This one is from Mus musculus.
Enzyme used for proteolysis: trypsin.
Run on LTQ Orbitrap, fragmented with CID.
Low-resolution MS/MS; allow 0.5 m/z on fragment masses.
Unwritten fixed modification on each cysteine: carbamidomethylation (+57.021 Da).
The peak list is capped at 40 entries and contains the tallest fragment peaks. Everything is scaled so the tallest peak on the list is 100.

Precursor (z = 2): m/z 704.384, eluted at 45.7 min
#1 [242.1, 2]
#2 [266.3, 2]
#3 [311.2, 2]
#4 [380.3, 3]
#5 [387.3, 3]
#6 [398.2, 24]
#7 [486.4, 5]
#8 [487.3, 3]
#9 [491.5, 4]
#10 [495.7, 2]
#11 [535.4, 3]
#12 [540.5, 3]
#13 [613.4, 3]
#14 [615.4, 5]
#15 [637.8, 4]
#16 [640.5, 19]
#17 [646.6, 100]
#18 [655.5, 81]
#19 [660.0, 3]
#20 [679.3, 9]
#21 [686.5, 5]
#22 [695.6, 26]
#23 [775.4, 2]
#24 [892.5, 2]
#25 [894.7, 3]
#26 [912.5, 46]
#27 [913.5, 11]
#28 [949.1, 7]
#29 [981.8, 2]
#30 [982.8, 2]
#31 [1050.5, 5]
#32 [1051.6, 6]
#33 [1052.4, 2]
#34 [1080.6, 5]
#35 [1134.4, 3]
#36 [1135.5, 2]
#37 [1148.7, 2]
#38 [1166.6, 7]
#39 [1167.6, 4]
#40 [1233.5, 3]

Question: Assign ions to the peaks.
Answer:
- y3 +IVR, 387.3
- y4 +V, 486.4
- y5 +E, 615.4
- y8 +PLS, 912.5
- y10 +SS(ph), 1166.6
- y11²⁺ +L, 640.5
- b2 +KL, 242.1
- y9-H3PO4²⁺, 491.5
- b3-H2O, 311.2
- b4-H3PO4, 398.2
- b7-H2O, 775.4
- p-H3PO4²⁺, 655.5
- p-H2O²⁺, 695.6
- y8 M+1, 913.5
- y10 M+1, 1167.6

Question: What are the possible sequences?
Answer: KLSS(ph)PLSEVIVR
Estimated probability: 95%
Alternative assignments: none found

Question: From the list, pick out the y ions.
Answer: y3, y4, y5, y8, y10 and y11.